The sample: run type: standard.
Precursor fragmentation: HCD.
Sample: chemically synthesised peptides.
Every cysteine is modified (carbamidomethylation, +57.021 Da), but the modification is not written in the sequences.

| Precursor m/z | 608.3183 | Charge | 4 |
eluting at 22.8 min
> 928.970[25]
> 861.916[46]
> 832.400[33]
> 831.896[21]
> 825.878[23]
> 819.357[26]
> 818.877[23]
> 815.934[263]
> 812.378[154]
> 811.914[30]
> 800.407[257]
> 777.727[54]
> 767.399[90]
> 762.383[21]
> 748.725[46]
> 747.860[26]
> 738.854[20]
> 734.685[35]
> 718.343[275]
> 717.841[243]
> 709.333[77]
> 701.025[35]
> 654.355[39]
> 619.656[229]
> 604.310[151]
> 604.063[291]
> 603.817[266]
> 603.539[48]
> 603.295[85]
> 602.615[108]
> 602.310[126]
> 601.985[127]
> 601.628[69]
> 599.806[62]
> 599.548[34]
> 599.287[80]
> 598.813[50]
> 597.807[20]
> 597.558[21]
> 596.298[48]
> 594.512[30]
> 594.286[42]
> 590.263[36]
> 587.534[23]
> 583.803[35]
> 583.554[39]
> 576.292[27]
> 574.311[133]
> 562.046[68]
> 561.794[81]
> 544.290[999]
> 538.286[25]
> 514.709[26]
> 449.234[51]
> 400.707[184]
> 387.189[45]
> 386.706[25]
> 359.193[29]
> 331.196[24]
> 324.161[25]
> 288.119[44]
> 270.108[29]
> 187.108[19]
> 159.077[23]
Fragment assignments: 331.20 -> y3 +PSK, 654.36 -> y12 2+, 767.40 -> y14 2+ +PE, 815.93 -> y15 2+ +P, 544.29 -> y15 3+, 928.97 -> y17 2+ +PE, 619.66 -> y17 3+, 748.73 -> y20 3+ +HLH, 561.79 -> y20 4+, 777.73 -> y21 3+ +S, 583.55 -> y21 4+, 187.11 -> b2 +VS, 324.16 -> b3 +H, 574.31 -> b5 +LH, 800.41 -> b7 +PE, 400.71 -> b7 2+, 449.23 -> b8 2+ +P, 603.82 -> parent-H2O 4+, 604.06 -> parent-NH3 4+, 159.08 -> internal TG, 270.11 -> internal ETG-H2O, 288.12 -> internal ETG, 387.19 -> internal ETGV, 562.05 -> y20 4+ 13C, 583.80 -> y21 4+ 13C, 604.31 -> parent-NH3 4+ 13C
ID: VSHLHPEPPETGVSHLRPEPSK
Assignment confidence: high
Formula: C107H168N32O33
Theoretical neutral mass: 2429.2452 Da
Precursor mass error: -0.4 ppm
Intensity explained: 61%
Observed mass: 2429.244 Da